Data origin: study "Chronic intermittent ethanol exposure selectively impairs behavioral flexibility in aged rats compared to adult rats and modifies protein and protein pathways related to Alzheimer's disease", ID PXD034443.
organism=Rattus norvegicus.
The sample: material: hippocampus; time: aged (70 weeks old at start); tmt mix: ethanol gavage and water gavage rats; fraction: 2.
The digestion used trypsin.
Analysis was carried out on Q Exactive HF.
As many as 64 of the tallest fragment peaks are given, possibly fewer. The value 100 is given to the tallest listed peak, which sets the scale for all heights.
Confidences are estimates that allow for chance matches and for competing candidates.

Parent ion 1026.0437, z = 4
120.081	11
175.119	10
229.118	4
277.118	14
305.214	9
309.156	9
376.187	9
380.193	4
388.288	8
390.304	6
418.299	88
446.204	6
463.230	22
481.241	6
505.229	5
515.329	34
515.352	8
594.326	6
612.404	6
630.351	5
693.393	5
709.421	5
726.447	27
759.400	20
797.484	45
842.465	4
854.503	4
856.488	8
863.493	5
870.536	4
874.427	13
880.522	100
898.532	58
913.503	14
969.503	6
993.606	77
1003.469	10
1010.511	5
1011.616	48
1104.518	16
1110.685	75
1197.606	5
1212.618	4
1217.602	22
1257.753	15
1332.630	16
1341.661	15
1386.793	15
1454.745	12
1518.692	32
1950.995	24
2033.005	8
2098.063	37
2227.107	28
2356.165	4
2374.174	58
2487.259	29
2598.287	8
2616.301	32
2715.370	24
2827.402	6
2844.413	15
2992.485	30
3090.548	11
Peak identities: y1 +R = 175.119, y5 = 515.329, y6 +D = 630.351, y7 +E = 759.400, y8 +D = 874.427, y9 +E = 1003.469, y10 +T = 1104.518, y11 +L = 1217.602, y12 +D = 1332.630, y14 +GE = 1518.692, y15 +K[TMTpro] = 1950.995, y16 +F = 2098.063, y17 +E = 2227.107, y18 +F = 2374.174, y19 +L = 2487.259, y20 +E = 2616.301, y21 +V = 2715.370, y22 +E = 2844.413, y24 +VF = 3090.548, b1 +[TMTpro]-I = 418.299, b2 +P = 515.352, b3 +P = 612.404, b4 +N = 726.447, b5 +A = 797.484, b6 +T = 898.532, b7 +L = 1011.616, b8 +V = 1110.685, b9 +F = 1257.753, b10 +E = 1386.793, y18-H2O = 2356.165, y20-H2O = 2598.287, y22-NH3 = 2827.402, b4-NH3 = 709.421, b6-H2O = 880.522, b7-H2O = 993.606, a1 = 390.304, a6 = 870.536, internal EV = 229.118, internal FE = 277.118, internal PPN = 309.156, internal VFE = 376.187, internal PPNA = 380.193, internal PPNAT = 481.241, internal FEVE = 505.229, internal PPNATL = 594.326, internal FEFK[TMTpro] = 856.488, F immonium = 120.081, cleaved tag = 305.214
Interpretation: [TMTpro]-IPPNATLVFEVELFEFK[TMTpro]GEDLTEDEDGGIIR (0.99)
Chemical formula: C174[13C]14H292N38[15N]4O59
Neutral mass: 4100.146 Da
Residues the ladder does not order: G18-E19, G27-I30